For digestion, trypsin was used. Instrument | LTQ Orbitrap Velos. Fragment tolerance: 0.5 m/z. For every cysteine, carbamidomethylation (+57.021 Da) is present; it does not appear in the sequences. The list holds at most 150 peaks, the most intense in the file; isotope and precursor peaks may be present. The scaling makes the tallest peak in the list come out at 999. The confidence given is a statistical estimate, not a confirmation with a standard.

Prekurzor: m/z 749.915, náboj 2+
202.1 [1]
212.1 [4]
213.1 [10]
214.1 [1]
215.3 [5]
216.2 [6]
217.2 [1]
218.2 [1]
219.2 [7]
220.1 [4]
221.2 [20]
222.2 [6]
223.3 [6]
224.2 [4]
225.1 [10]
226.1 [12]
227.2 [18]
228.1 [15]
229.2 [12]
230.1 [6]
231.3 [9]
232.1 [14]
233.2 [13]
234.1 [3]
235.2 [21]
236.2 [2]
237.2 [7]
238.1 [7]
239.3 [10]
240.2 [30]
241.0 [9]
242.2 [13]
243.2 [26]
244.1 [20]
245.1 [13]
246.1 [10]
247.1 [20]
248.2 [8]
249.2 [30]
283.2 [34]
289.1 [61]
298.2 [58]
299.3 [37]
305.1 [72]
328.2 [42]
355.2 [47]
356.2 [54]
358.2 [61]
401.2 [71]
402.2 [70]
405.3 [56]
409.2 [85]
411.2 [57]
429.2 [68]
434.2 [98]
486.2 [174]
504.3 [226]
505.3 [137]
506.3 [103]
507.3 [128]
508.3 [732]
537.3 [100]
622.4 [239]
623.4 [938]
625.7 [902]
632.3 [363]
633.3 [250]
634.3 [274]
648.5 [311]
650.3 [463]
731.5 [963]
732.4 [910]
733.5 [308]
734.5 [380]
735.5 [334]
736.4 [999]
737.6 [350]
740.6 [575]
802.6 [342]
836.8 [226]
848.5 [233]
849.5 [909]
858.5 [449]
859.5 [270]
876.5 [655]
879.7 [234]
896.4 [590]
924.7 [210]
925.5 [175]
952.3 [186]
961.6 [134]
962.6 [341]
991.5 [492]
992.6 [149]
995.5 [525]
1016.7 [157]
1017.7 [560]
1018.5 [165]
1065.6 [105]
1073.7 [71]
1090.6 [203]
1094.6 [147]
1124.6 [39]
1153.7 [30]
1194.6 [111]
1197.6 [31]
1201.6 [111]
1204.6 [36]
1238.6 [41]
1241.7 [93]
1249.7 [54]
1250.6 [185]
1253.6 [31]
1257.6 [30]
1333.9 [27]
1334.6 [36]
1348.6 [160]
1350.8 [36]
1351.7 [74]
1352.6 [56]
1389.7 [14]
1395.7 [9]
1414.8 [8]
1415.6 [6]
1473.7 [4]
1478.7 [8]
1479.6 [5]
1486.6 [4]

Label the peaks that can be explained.
m/z 249.2: b2
m/z 298.2: y2
m/z 409.2: b3
m/z 411.2: y3
m/z 508.3: y4
m/z 537.3: b4
m/z 622.4: a5
m/z 623.4: y5
m/z 625.7: y10²⁺
m/z 632.3: b5-H2O
m/z 650.3: b5
m/z 736.4: y6
m/z 737.6: y6 13C
m/z 740.6: prec-H2O²⁺
m/z 848.5: a7
m/z 849.5: y7
m/z 876.5: b7
m/z 962.6: y8
m/z 991.5: b8
m/z 992.6: b8 13C
m/z 1073.7: y9-NH3
m/z 1090.6: y9
m/z 1201.6: b10
m/z 1250.6: y10
m/z 1348.6: b11

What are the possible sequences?
1. TFCQLILDPIFK[Label:2H(4)] | 99%

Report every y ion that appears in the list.
y2, y3, y4, y5, y6, y7, y8, y9 and y10.

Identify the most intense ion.
At m/z 736.4 the ion is y6, which denotes the last 6 residues (LDPIFK), charge 1+.

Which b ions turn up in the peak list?
b2, b3, b4, b5, b7, b8, b10 and b11.

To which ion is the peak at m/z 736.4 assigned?
The ion observed at m/z 736.4 is y6. It represents the last 6 residues (LDPIFK), charge 1+.